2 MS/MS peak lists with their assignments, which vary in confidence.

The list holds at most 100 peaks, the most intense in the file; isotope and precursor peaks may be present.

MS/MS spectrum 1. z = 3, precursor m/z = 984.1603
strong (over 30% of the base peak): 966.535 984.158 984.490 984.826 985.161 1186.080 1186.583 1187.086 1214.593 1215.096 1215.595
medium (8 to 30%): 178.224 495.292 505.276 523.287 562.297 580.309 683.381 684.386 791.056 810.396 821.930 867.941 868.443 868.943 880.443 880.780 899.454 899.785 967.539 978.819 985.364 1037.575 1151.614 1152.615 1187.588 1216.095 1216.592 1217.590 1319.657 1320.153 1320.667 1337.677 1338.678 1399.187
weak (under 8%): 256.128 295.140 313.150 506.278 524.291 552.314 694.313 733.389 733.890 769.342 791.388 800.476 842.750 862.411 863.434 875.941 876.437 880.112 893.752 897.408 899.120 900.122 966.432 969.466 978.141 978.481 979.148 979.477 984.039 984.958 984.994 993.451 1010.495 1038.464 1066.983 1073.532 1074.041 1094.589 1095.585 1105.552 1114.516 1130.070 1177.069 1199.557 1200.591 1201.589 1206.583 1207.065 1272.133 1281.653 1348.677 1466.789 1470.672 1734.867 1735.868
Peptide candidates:
#1 GPTGPIGPP[+15.9949]GPAGQP[+15.9949]GDKGEGGAP[+15.9949]GLP[+15.9949]GIAGPR (prob. 15%)
#2 GPTGPIGP[+15.9949]P[+15.9949]GPAGQPGDKGEGGAP[+15.9949]GLP[+15.9949]GIAGPR (prob. 10%)
#3 GPTGPIGPP[+15.9949]GP[+15.9949]AGQPGDKGEGGAP[+15.9949]GLP[+15.9949]GIAGPR (prob. 5%)
The peaks do not settle the modification site.
Ions assigned (first sequence): b3 = 256.128; b4-H2O = 295.140; b4 = 313.150; a6 = 495.292; b6-H2O = 505.276; b6-H2O 13C = 506.278; b6 = 523.287; b6 13C = 524.291; a7 = 552.314; b7-H2O = 562.297; b7 = 580.309; y7 = 683.381; y7 13C = 684.386; y16^2 = 733.389; y16^2 13C = 733.890; y19^2 = 875.941; y19^2 13C = 876.437; y30^3 = 899.120; y30^3 13C = 899.454; y30^3 13C2 = 899.785; y30^3 13C3 = 900.122; y10 = 966.535; y10 13C = 967.539; parent^3 = 984.158; parent^3 13C = 984.490; parent^3 13C2 = 984.826; parent^3 13C3 = 985.161; y11 = 1037.575; y12 = 1094.589; y12 13C = 1095.585; y13 = 1151.614; y13 13C = 1152.615; y26-H2O^2 = 1177.069; y26^2 = 1186.080; y26^2 13C = 1186.583; y26^2 13C2 = 1187.086; y26^2 13C3 = 1187.588; b14 = 1200.591; b14 13C = 1201.589; y27^2 = 1214.593; y27^2 13C = 1215.096; y27^2 13C2 = 1215.595; y27^2 13C3 = 1216.095; y29^2 = 1319.657; y29^2 13C = 1320.153; y15 = 1337.677; y15 13C = 1338.678

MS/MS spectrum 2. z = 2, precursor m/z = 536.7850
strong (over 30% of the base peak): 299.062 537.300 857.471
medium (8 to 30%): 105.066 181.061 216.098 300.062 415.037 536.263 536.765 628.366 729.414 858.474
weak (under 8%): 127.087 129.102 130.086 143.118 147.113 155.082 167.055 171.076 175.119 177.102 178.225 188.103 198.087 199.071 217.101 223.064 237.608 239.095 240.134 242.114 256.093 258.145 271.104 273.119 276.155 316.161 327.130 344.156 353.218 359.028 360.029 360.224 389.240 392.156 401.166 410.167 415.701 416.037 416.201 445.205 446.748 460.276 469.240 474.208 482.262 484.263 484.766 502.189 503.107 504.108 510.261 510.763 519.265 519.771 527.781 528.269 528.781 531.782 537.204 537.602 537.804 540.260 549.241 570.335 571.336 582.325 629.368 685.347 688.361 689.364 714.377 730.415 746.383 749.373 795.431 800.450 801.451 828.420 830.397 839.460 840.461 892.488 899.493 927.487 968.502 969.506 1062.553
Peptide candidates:
#1 SQGATPAAIEK (prob. 99%)
Ions assigned: y1-H2O = 129.102; y1-NH3 = 130.086; y1 = 147.113; a2 = 188.103; b2-H2O = 198.087; b2-NH3 = 199.071; b2 = 216.098; b2 13C = 217.101; internal PAA = 240.134; b3-NH3 = 256.093; y2-H2O = 258.145; b3 = 273.119; y2 = 276.155; a4 = 316.161; b4-NH3 = 327.130; b4 = 344.156; internal PAAI = 353.218; y3 = 389.240; b5 = 445.205; y4 = 460.276; internal PAAIE = 482.262; y10-H2O^2 = 484.263; y10-H2O^2 13C = 484.766; parent-H2O^2 = 527.781; parent-NH3^2 = 528.269; y6 = 628.366; y6 13C = 629.368; y7 = 729.414; y7 13C = 730.415; y8 = 800.450; y8 13C = 801.451; y9-H2O = 839.460; y9-H2O 13C = 840.461; y9 = 857.471; y9 13C = 858.474; y10-NH3 = 968.502; y10-NH3 13C = 969.506

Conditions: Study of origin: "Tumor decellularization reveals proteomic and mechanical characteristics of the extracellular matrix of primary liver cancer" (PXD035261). Species sampled: Homo sapiens. The digesting enzyme was trypsin. Acquisition details: instrument Orbitrap Fusion Lumos, fragmentation HCD.